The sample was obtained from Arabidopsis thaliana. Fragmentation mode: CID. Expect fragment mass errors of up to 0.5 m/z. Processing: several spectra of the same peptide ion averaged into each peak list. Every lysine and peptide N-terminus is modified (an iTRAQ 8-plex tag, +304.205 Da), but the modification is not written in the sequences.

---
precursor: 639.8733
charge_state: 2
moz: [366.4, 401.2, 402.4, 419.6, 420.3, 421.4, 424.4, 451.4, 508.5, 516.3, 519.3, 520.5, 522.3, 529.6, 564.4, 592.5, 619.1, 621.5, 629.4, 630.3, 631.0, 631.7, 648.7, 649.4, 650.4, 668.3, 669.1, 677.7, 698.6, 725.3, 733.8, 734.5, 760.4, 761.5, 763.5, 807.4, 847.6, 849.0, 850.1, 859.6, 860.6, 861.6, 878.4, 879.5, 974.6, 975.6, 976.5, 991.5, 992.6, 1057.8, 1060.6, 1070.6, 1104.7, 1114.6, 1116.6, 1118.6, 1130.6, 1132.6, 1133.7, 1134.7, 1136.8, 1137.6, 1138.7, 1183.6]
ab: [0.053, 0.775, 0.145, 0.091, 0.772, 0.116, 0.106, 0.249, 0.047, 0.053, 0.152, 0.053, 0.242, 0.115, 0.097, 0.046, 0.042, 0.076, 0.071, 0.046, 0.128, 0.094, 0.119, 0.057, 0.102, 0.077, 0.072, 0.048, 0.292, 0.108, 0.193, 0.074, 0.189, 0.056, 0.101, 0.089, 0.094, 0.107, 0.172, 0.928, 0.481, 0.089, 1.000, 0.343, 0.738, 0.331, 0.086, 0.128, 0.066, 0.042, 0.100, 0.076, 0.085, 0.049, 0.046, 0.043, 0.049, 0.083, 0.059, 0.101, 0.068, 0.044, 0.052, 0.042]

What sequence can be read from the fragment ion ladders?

The uncharged mass of the precursor at m/z 639.8733 (2+) is 1277.732 Da.

y series, C-terminal residue first, counted from water plus a proton (19.018):
y ion 401.2: +382.2 = a gap of unknown composition
y ion 516.3: +115.1 = D
y ion 629.4: +113.1 = L/I
y ion 760.4: +131.0 = M
y ion 859.6: +99.2 = V
Final y -> MH+: 419.1 = D with the terminal +304.21

Take a proton (1.007) as the start and read the b series from the N-terminus:
b1 420.3: +419.3 = D with the terminal +304.21
b2 519.3: +99.0 = V
b3 650.4: +131.1 = M
b4 763.5: +113.1 = L/I
b5 878.4: +114.9 = D
b6 991.5: +113.1 = L/I
b7 1104.7: +113.2 = L/I
Gap from the last b ion to MH+ - H2O: 156.0 = R

Assigned peptide DVMLDLLR, theoretical mass 1277.732 Da. Note that the steps do not separate L from I.

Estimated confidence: 99%
Annotation: [(878.4, "b5"), (859.6, "y7"), (401.2, "y3"), (420.3, "b1"), (860.6, "y7 13C"), (879.5, "b5 13C"), (760.4, "y6"), (519.3, "b2"), (402.4, "y3 13C"), (991.5, "b6"), (631.0, "p-H2O^2"), (421.4, "b1 13C"), (650.4, "b3"), (763.5, "b4"), (1104.7, "b7"), (629.4, "y5"), (992.6, "b6 13C"), (761.5, "y6 13C"), (516.3, "y4")]